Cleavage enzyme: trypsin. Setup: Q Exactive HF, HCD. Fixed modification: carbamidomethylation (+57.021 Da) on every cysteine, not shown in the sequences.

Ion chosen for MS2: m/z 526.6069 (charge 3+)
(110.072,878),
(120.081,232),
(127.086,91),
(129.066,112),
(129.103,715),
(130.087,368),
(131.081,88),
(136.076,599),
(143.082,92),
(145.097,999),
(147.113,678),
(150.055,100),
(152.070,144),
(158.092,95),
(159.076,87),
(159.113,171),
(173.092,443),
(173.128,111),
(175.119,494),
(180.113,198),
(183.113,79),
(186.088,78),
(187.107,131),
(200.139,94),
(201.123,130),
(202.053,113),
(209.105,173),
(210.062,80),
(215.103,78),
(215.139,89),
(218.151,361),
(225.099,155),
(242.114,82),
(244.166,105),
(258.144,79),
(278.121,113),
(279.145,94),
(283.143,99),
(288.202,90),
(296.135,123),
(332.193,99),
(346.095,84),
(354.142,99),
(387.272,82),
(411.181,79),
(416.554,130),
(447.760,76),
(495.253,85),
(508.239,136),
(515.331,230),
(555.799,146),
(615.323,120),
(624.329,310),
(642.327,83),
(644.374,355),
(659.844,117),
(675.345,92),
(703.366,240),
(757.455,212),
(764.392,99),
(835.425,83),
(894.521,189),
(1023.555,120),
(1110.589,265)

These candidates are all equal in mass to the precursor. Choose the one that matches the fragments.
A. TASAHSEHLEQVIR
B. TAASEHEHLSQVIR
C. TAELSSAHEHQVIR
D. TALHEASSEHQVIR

A fits best.

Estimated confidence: 0.99
Explained peaks: 110.07 [imm(H)]; 131.08 [internal AS-CO]; 145.10 [a_2+]; 158.09 [y_1-NH3+]; 159.08 [internal AS]; 173.09 [b_2+]; 175.12 [y_1+]; 209.11 [internal AH]; 225.10 [internal HS]; 242.11 [b_3-H2O+]; 288.20 [y_2+]; 296.14 [internal SAH]; 354.14 [internal HSE]; 387.27 [y_3+]; 411.18 [b_8++]; 447.76 [y_7++]; 515.33 [y_4+]; 555.80 [y_9++]; 615.32 [y_10-H2O++]; 624.33 [y_10++]; 644.37 [y_5+]; 659.84 [y_11++]; 703.37 [y_12++]; 757.46 [y_6+]; 894.52 [y_7+]; 1023.56 [y_8+]; 1110.59 [y_9+]